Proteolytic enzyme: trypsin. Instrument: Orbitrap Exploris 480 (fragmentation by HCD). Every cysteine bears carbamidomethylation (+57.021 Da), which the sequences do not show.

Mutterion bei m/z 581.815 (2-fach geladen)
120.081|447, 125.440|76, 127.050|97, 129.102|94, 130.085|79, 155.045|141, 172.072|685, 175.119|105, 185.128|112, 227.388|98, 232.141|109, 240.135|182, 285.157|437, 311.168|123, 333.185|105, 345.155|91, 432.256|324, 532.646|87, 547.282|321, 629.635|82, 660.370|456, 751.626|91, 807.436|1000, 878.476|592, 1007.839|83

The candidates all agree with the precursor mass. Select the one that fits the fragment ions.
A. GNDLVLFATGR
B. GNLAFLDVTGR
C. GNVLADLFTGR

Result: B, GNLAFLDVTGR. Matching b and y ions: 4 for A, 10 for B and 4 for C.

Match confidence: 0.99
Explained peaks:
- 175.12: y1
- 232.14: y2
- 333.19: y3
- 432.26: y4
- 547.28: y5
- 660.37: y6
- 807.44: y7
- 878.48: y8
- 172.07: b2
- 285.16: b3
- 155.05: b2-NH3
- 185.13: internal-LA
- 120.08: Imm-F